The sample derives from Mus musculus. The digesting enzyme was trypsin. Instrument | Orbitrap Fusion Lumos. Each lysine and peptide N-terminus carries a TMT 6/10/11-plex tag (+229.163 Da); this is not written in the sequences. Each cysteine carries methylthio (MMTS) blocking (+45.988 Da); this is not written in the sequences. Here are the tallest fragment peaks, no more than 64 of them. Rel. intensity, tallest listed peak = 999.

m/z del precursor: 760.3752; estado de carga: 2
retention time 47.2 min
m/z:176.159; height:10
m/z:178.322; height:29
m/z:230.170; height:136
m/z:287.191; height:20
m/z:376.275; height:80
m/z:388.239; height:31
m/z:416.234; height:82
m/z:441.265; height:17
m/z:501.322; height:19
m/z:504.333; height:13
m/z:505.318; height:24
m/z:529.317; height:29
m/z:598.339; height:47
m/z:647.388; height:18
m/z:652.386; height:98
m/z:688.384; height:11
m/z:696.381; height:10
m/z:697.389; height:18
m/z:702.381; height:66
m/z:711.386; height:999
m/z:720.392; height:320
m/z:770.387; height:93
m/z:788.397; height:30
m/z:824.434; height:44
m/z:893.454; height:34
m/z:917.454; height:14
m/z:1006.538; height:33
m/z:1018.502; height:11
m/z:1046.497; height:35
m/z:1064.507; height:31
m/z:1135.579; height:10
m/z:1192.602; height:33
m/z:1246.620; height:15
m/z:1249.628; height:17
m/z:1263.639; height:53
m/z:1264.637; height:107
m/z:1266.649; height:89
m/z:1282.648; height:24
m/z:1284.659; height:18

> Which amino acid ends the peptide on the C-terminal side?
Lysine, symbol K.

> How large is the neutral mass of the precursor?
The expression (m/z − 1.00728) × 2 evaluates to 1518.736 Da.

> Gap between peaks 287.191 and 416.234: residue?
Observed 129.043, residue mass 129.043, matched to glutamate (E).

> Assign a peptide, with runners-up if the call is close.
GELS(+79.97)GDFEK (99%)

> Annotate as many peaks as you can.
711.39: p-H3PO4++, 230.17: whole tag, 652.39: y3, 770.39: b6-H3PO4, 416.23: b2, 376.28: y1, 598.34: b4-H3PO4, 824.43: y5, 1046.50: b8-H3PO4, 893.45: y6-H3PO4, 1006.54: y7-H3PO4, 388.24: a2, 529.32: b3, 505.32: y2, 287.19: b1, 501.32: a3, 917.45: b7-H3PO4, 1135.58: y8-H3PO4

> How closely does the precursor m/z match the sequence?
The error is -0.9 ppm, given a calculated m/z of 760.3759.

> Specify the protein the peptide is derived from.
Annexin A6 (Anxa6, P14824), residues 232 to 240; number of other genes with the same peptide: 1.

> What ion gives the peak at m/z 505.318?
Peak m/z 505.318 -> y2: the last 2 residues (EK), charge 1+.

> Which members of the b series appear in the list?
b1, b2 and b3.